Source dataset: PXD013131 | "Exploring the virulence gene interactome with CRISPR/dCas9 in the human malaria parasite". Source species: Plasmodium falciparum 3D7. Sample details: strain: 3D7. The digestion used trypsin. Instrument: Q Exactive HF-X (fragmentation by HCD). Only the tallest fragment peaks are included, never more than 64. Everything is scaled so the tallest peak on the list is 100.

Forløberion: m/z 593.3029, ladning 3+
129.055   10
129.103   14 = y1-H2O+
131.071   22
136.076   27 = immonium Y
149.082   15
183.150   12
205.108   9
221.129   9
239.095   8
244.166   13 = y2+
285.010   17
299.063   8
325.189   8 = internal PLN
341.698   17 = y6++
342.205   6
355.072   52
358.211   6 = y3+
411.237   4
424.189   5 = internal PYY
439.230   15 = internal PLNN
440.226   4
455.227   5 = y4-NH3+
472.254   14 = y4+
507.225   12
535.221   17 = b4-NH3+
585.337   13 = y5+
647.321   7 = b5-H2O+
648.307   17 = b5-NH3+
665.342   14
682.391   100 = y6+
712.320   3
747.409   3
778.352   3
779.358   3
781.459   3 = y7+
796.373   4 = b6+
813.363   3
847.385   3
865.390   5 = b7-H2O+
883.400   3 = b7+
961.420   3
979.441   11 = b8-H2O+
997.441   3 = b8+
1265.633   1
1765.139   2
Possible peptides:
* QPYYLMSNVPLNNPK | 0.99
Mods: none | Elemental formula: C81H124N20O23S | Calculated monoisotopic mass: 1776.8869 Da | Bond coverage: 8 of 14 | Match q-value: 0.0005 | Protein: High molecular weight rhoptry protein 2 (RhopH2, C0H571) | Position in protein: 1174-1188 | Precursor neutral mass: 1776.887 Da | Residues the ladder does not order: Q1-M6, P14-K15